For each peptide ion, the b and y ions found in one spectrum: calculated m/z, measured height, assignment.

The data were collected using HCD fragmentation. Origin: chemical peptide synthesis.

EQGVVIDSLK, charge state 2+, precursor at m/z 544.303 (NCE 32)
147.113(87) "y1"
258.108(98) "b2"
260.197(67) "y2"
315.130(53) "b3"
337.708(23) "y6^2+"
347.229(217) "y3"
414.198(15) "b4"
462.256(323) "y4"
513.267(6) "b5"
575.340(552) "y5"
674.408(999) "y6"
773.477(86) "y7"
830.498(597) "y8"
958.557(3) "y9"

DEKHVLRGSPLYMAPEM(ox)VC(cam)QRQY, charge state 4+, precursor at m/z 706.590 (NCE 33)
104.051(253) "M immonium"
182.081(450) "y1"
245.077(379) "b2"
310.140(121) "y2"
377.669(65) "y5^2+"
427.203(63) "y6^2+"
466.241(189) "y3"
510.231(37) "b4"
511.773(105) "b9^2+"
594.299(339) "y4"
609.299(93) "b5"
613.768(251) "y9^2+"
616.841(773) "b11^2+"
698.373(999) "b12^2+"
754.330(720) "y5"
763.893(444) "b13^2+"
799.411(542) "b14^2+"
853.398(362) "y6"
912.459(67) "b16^2+"
1000.434(86) "y7"
1022.538(61) "b9"
1129.476(62) "y8"
1226.529(71) "y9"
1232.675(50) "b11"

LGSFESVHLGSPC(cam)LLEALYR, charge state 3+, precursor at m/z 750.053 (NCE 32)
171.113(465) "b2"
175.119(180) "y1"
258.145(204) "b3"
338.182(150) "y2"
382.719(16) "y6^2+"
405.213(20) "b4"
429.211(11) "b8^2+"
451.266(177) "y3"
519.276(12) "y8^2+"
522.303(624) "y4"
534.256(31) "b5"
557.780(30) "b11^2+"
567.802(400) "y9^2+"
606.306(24) "b12^2+"
611.318(21) "y10^2+"
621.288(23) "b6"
651.346(999) "y5"
686.322(99) "b13^2+"
696.371(16) "y12^2+"
720.356(29) "b7"
742.864(39) "b14^2+"
764.430(895) "y6"
764.901(343) "y13^2+"
799.406(16) "b15^2+"
814.435(46) "y14^2+"
857.415(262) "b8"
857.951(107) "y15^2+"
877.514(463) "y7"
922.472(143) "y16^2+"
970.499(68) "b9"
996.006(225) "y17^2+"
1027.521(63) "b10"
1037.545(223) "y8"
1039.522(215) "y18^2+"
1068.033(408) "y19^2+"
1114.553(187) "b11"
1134.598(393) "y9"
1221.630(105) "y10"
1278.651(505) "y11"
1371.636(65) "b13"
1391.735(197) "y12"
1484.720(30) "b14"
1528.794(84) "y13"

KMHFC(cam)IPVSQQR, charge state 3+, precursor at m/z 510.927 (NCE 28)
175.119(54) "y1"
259.638(9) "y4^2+"
260.143(9) "b2"
272.639(10) "b4^2+"
303.178(28) "y2"
352.654(221) "b5^2+"
357.698(471) "y6^2+"
397.202(26) "b3"
409.196(244) "b6^2+"
414.240(15) "y7^2+"
431.236(40) "y3"
457.722(132) "b7^2+"
494.256(12) "y8^2+"
507.257(45) "b8^2+"
518.268(546) "y4"
544.270(37) "b4"
550.773(7) "b9^2+"
617.337(189) "y5"
636.319(18) "y10^2+"
678.831(9) "b11^2+"
701.840(10) "y11^2+"
704.301(198) "b5"
714.389(999) "y6"
817.385(189) "b6"
827.473(21) "y7"
1013.506(7) "b8"

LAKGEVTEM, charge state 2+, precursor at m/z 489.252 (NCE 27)
150.058(999) "y1"
185.128(109) "b2"
279.101(158) "y2"
299.682(11) "b6^2+"
313.223(21) "b3"
350.205(76) "b7^2+"
370.245(21) "b4"
380.149(104) "y3"
414.727(91) "b8^2+"
479.217(14) "y4"
499.287(145) "b5"
598.356(416) "b6"
699.404(442) "b7"
793.376(209) "y7"
828.446(546) "b8"
864.413(152) "y8"

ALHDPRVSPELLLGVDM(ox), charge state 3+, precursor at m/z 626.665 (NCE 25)
166.053(462) "y1"
185.128(10) "b2"
281.080(944) "y2"
322.187(55) "b3"
380.149(54) "y3"
437.170(68) "y4"
437.214(177) "b4"
534.267(8) "b5"
550.254(65) "y5"
551.786(114) "b10^2+"
608.328(780) "b11^2+"
663.338(17) "y6"
664.870(999) "b12^2+"
721.412(364) "b13^2+"
749.922(924) "b14^2+"
789.437(11) "b7"
799.457(149) "b15^2+"
856.970(213) "b16^2+"
876.469(27) "b8"
1102.564(32) "b10"
1215.648(88) "b11"
1328.732(60) "b12"
1498.838(19) "b14"

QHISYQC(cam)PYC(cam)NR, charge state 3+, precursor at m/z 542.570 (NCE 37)
175.119(128) "y1"
225.100(13) "y3^2+"
266.125(120) "b2"
289.162(19) "y2"
355.158(114) "y5^2+"
379.209(167) "b3"
449.193(208) "y3"
466.241(73) "b4"
612.256(231) "y4"
629.304(109) "b5"
709.309(999) "y5"
757.363(54) "b6"
869.339(123) "y6"

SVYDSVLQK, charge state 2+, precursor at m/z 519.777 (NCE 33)
147.113(64) "y1"
187.108(351) "b2"
275.171(191) "y2"
388.255(234) "y3"
426.727(19) "y7^2+"
465.198(64) "b4"
487.324(52) "y4"
574.356(301) "y5"
689.383(387) "y6"
852.446(999) "y7"